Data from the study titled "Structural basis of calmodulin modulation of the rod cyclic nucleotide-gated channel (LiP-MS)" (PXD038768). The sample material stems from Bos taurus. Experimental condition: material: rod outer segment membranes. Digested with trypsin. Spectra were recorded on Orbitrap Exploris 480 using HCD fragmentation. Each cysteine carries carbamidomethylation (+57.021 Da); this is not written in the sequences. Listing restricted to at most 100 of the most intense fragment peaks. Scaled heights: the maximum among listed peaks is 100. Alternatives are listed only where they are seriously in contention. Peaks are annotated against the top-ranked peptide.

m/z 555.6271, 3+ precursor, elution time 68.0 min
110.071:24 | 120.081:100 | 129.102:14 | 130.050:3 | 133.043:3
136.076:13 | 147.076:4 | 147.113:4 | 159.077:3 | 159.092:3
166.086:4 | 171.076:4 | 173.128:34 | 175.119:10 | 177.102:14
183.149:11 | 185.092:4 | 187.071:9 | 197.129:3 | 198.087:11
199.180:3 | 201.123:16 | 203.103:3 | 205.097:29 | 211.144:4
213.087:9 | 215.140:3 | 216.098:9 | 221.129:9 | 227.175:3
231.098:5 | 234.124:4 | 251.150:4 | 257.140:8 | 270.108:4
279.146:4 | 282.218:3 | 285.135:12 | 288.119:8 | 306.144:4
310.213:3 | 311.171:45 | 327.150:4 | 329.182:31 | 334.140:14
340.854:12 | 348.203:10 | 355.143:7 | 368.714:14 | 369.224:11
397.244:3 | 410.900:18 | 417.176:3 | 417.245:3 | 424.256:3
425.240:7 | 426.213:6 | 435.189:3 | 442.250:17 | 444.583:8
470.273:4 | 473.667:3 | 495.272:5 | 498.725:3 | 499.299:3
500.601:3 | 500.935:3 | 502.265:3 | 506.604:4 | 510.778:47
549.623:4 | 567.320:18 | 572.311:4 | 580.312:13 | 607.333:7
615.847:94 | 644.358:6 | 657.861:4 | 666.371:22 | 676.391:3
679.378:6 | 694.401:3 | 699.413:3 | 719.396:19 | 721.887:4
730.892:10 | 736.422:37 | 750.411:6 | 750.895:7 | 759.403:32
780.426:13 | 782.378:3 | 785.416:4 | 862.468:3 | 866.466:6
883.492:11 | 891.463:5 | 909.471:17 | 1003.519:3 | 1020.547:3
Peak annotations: 110.071 is imm H | 120.081 is imm F | 159.077 is internal GE-CO | 175.119 is y1 | 177.102 is a2 | 183.149 is internal PI-CO | 187.071 is internal GE | 203.103 is internal ET-CO | 205.097 is b2 | 211.144 is internal PI | 213.087 is internal ET-H2O | 231.098 is internal ET | 251.150 is internal IH | 257.140 is internal HF-CO | 270.108 is internal GET-H2O | 285.135 is internal HF | 288.119 is internal GET | 306.144 is a3 | 334.140 is b3 | 348.203 is internal PIH | 368.714 is y7²⁺ | 369.224 is y3 | 417.176 is b4-H2O | 435.189 is b4 | 442.250 is y8²⁺ | 444.583 is y12³⁺ | 495.272 is internal PIHF | 502.265 is y9-NH3²⁺ | 506.604 is y14³⁺ | 510.778 is y9²⁺ | 549.623 is parent-H2O³⁺ | 567.320 is y10²⁺ | 607.333 is y11-NH3²⁺ | 615.847 is y11²⁺ | 657.861 is y12-NH3²⁺ | 666.371 is y12²⁺ | 719.396 is y7-NH3 | 721.887 is y13-H2O²⁺ | 730.892 is y13²⁺ | 736.422 is y7 | 750.895 is y14-NH3²⁺ | 759.403 is y14²⁺ | 782.378 is b7 | 866.466 is y8-NH3 | 883.492 is y8 | 1003.519 is y9-NH3 | 1020.547 is y9
Assignment: FGETPIHFPGGRPPR
Assignment confidence: secure
Formula: C77H113N23O19
Monoisotopic mass: 1663.8583 Da
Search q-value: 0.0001
Species: Bos taurus
Order not shown by the fragments: P9-R12